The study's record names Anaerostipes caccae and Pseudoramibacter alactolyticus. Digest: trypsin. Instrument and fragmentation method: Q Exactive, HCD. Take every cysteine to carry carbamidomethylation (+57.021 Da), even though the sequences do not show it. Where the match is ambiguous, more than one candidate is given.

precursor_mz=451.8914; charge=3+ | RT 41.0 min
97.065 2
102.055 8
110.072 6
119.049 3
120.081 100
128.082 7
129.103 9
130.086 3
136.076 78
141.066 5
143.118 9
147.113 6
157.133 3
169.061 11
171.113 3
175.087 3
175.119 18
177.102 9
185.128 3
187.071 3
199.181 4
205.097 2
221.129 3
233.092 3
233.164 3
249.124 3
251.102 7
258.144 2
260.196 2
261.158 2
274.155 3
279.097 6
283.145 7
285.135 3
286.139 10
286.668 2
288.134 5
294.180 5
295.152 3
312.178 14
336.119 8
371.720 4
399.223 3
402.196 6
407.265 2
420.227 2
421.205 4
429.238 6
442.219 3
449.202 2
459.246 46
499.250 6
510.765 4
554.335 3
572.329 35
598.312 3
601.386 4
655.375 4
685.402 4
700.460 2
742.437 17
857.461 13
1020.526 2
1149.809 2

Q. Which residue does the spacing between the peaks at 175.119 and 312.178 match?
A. They sit 137.059 apart, and that matches histidine (H) (residue mass 137.059).

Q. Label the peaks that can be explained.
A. y1 = 175.119; y2 = 312.178; y3 = 459.246; y4 = 572.329; y4^2+ = 286.668; y6 = 742.437; y6^2+ = 371.720; y7 = 857.461; y7^2+ = 429.238; y8 = 1020.526; y8^2+ = 510.765; b2 = 187.071; y2-17 = 295.152; y3-17 = 442.219; y7-18^2+ = 420.227; b2-18 = 169.061; a1 = 102.055; int(GL-28) = 143.118; int(GL) = 171.113; int(GF-28) = 177.102; int(GF) = 205.097; int(IF-28) = 233.164; int(YD-28) = 251.102; int(IF) = 261.158; int(YD) = 279.097; int(FH) = 285.135; int(DGL) = 286.139; int(YDG) = 336.119; int(DGLI) = 399.223; int(YDGL) = 449.202; H immonium = 110.072; F immonium = 120.081; Y immonium = 136.076

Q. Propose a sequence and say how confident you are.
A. EGFYDGLIFHR 0.99

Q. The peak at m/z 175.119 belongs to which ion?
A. m/z 175.119 is identified as y1, representing the last residue (R), charge 1+.